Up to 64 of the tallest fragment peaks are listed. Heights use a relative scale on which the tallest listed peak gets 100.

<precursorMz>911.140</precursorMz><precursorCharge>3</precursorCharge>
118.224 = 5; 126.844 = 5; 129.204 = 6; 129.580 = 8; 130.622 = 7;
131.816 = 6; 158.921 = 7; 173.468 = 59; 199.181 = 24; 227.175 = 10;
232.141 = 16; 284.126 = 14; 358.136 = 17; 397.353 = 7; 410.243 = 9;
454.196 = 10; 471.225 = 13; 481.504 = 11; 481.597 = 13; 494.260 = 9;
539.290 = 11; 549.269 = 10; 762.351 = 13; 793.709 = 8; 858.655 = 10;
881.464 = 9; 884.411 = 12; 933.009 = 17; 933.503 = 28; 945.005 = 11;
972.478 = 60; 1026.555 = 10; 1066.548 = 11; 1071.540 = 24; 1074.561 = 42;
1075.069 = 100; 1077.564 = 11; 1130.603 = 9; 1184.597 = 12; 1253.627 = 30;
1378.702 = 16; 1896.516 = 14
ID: ILGGNEPGEPIYIGHIVPLGAADTDGR (90%)
Modified residues: none
Protein match: Membrane-associated guanylate kinase, WW and PDZ domain-containing protein 1 (MAGI1, Q96QZ7)
Species: Homo sapiens
Residues the ladder does not order: G3-E6, P7-E9, P10-I11, Y12-I13, G14-I16, P18-L19, G20-D25, G26-R27
Interpreted peaks: 199.181 a2 | 227.175 b2 | 232.141 y2 | 284.126 internal-EPG | 358.136 internal-GGNE | 410.243 internal-PLGAA | 494.260 internal-PGEPI | 762.351 y8 | 933.009 y18^2+ | 933.503 y18^2+ 13C | 972.478 y10 | 1071.540 y11 | 1074.561 y21^2+ | 1075.069 y21^2+ 13C | 1077.564 b11 | 1184.597 b24-NH3^2+ | 1378.702 y14

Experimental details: This sample is of Homo sapiens origin. Sample conditions: material: immortalized podocytes, streptavidin pulldown; treatment: BioID bait Cdc42; genotype: wild type. Peptides were produced with trypsin as the protease. The instrument used was Orbitrap Fusion.